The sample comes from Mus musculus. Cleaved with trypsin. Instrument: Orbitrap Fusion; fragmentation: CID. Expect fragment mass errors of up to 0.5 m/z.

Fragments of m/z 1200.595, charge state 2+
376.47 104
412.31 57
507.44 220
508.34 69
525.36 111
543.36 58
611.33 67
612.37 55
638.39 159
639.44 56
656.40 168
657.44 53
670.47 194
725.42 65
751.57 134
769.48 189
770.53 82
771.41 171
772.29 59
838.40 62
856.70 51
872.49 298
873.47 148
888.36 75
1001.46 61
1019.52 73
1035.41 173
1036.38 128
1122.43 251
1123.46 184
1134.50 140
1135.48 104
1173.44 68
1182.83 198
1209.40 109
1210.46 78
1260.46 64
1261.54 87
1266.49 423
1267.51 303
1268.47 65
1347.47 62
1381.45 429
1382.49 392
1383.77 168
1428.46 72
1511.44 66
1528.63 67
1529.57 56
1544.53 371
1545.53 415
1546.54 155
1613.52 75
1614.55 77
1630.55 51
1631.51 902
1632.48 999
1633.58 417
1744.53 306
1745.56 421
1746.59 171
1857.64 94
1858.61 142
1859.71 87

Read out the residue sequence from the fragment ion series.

The precursor sits at m/z 1200.595 with charge 2+, so the neutral mass is 2399.175 Da.

y-ion ladder, read starting at the C-terminus, from H2O plus a proton (19.018):
y2 507.44: +488.42 = a gap consistent with K(+229.16) + M
y3 670.47: +163.03 = Y
y4 771.41: +100.94 = T
y5 872.49: +101.08 = T
y6 1035.41: +162.92 = Y
y7 1122.43: +87.02 = S
y8 1209.40: +86.97 = S
y9 1266.49: +57.09 = G
y10 1381.45: +114.96 = D
y11 1544.53: +163.08 = Y
y12 1631.51: +86.98 = S
y13 1744.53: +113.02 = L/I
y14 1857.64: +113.11 = L/I
The gap from the last y ion to the whole peptide (MH+) is 542.54, which corresponds to a gap, not read here

b series, reading in from the N-terminus, initial value a proton (1.007):
b? 543.36: +542.35 = a gap, not read here
b? 656.40: +113.04 = L/I
b? 769.48: +113.08 = L/I
b? 1019.52: +250.04 = a gap consistent with H + L/I, or S + Y
b? 1134.50: +114.98 = D
b? 1528.63: +394.13 = a gap, not read here

Result: {542.35}LLSYDGSSYTTY{488.42}, incomplete where a mass is shown. L is written for L/I.

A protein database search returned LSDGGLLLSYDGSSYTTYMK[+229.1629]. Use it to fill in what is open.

- LSDGGL: calculated 542.270, observed 542.35
- MK[+229.1629]: calculated 488.298, observed 488.42
Peptide mass: 2399.177 Da (calculated).

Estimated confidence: high, 99%
Interpreted peaks:
b5-H2O 412.31
y2 507.44
y2 isotope 508.34
b6-H2O 525.36
b6 543.36
b7-H2O 638.39
b7-H2O isotope 639.44
b7 656.40
b7 isotope 657.44
y3 670.47
b8 769.48
b8 isotope 770.53
y4 771.41
y4 isotope 772.29
b9-H2O 838.40
y5 872.49
y5 isotope 873.47
b10-H2O 1001.46
b10 1019.52
y6 1035.41
y6 isotope 1036.38
y7 1122.43
y7 isotope 1123.46
b11 1134.50
b11 isotope 1135.48
b12-H2O 1173.44
y8 1209.40
y8 isotope 1210.46
b13-H2O 1260.46
y9 1266.49
y9 isotope 1267.51
b14-H2O 1347.47
y10 1381.45
y10 isotope 1382.49
b15 1528.63
b15 isotope 1529.57
y11 1544.53
y11 isotope 1545.53
y12-H2O 1613.52
y12 1631.51
y12 isotope 1632.48
y13 1744.53
y14 1857.64